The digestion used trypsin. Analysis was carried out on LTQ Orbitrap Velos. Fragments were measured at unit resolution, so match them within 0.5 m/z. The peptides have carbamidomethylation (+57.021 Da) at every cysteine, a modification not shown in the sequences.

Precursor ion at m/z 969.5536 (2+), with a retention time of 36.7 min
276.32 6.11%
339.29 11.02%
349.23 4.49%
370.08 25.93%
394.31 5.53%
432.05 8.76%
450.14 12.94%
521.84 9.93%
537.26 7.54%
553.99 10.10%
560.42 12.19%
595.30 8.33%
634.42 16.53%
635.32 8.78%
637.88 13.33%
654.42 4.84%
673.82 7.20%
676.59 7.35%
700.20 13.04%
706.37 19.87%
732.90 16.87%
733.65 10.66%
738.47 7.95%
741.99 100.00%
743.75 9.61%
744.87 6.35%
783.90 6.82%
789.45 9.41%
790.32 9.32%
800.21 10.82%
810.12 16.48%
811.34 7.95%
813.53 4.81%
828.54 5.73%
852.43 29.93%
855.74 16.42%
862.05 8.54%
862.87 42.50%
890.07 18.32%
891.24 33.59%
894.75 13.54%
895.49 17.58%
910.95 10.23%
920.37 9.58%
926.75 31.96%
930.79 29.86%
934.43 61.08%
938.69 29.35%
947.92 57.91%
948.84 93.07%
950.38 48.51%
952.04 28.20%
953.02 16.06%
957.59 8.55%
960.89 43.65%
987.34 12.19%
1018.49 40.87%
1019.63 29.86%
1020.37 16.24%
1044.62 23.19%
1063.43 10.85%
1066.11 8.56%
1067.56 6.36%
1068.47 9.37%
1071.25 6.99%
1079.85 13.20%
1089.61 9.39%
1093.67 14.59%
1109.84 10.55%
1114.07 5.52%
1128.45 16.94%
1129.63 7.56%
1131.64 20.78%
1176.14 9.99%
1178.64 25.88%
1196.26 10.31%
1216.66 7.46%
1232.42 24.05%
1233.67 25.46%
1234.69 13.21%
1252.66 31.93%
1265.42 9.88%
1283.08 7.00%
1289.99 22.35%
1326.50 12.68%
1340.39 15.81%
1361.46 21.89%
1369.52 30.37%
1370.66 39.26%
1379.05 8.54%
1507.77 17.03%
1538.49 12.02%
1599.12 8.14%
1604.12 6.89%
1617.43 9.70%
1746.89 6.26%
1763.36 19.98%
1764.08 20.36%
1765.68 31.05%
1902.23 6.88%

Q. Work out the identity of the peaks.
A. 741.99: y12++, 960.89: p-H2O++, 1018.49: y8, 1369.52: y11, 1019.63: y8 isotope, 1232.42: y10, 1131.64: y9, 706.37: b6, 1128.45: b10, 810.12: y6, 560.42: y4, 1265.42: b11, 920.37: b8, 789.45: b7-H2O, 432.05: y3, 1129.63: b10 isotope, 1746.89: b15-NH3

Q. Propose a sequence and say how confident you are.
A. VKLDIHTLAHHLKQER (almost certain)

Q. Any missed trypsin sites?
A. Count: 2. Location: after K2 and K13.